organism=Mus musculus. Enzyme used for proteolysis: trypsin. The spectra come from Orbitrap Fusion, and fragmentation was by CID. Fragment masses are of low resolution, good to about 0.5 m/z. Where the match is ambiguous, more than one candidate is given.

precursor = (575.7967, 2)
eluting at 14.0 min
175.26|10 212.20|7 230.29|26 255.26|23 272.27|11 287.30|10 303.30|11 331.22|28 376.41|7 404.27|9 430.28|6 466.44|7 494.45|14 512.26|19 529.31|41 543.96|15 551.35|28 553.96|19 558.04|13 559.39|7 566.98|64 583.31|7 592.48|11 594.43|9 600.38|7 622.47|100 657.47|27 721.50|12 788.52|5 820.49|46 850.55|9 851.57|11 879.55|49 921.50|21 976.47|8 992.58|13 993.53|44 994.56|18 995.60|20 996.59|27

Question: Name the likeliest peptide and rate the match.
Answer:
1) [+229.1629]-TYGAPC[+57.0215]PR - very strong, 99%

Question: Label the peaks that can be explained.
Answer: {"175.26": "y1", "272.27": "y2", "529.31": "y4", "600.38": "y5", "657.47": "y6", "820.49": "y7", "331.22": "b1", "494.45": "b2", "551.35": "b3", "622.47": "b4", "879.55": "b6", "976.47": "b7", "255.26": "y2-NH3", "512.26": "y4-NH3", "583.31": "y5-NH3", "303.30": "a1", "466.44": "a2", "594.43": "a4", "851.57": "a6", "566.98": "precursor-H2O^2"}

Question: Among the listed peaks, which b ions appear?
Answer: b1, b2, b3, b4, b6 and b7.

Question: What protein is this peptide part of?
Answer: 182 kDa tankyrase-1-binding protein (Tnks1bp1, P58871), residues 201 to 208.

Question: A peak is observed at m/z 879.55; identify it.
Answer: Assignment for m/z 879.55: b6, i.e. the first 6 residues (TYGAPC), charge 1+.